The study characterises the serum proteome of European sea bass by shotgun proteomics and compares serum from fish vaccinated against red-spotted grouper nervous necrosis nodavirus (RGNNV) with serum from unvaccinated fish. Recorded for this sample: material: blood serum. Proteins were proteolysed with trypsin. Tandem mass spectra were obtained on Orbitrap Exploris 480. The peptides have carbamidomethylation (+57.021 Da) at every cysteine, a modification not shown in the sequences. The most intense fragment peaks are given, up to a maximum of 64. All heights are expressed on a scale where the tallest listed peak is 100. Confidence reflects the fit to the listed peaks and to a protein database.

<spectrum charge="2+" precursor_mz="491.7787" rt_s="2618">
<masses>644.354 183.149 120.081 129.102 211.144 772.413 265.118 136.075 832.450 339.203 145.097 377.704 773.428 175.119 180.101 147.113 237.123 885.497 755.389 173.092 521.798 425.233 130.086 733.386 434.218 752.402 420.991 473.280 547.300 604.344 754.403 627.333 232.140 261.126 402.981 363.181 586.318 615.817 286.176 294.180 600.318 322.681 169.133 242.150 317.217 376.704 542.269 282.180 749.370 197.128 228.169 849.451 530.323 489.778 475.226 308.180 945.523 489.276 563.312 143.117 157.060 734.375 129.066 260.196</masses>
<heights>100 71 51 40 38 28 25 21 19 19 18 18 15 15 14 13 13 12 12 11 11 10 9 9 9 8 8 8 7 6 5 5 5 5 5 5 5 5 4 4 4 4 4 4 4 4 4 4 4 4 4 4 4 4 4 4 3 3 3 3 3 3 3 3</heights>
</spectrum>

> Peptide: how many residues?
9 residues long.

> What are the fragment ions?
* 175.119 = y1 +R
* 232.140 = y2 +G
* 363.181 = y3 +M
* 434.218 = y4 +A
* 547.300 = y5 +L
* 644.354 = y6 +P
* 322.681 = y6^2+
* 772.413 = y7 +Q
* 885.497 = y8 +L
* 211.144 = b2 +PL
* 339.203 = b3 +Q
* 627.333 = y6-NH3
* 755.389 = y7-NH3
* 183.149 = a2
* 242.150 = internal-LQ
* 282.180 = internal-PLA

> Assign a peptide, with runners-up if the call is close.
PLQPLAMGR (near certain, 99%)

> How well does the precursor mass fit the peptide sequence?
That is an error of -0.1 ppm, since the calculated m/z is 491.7788.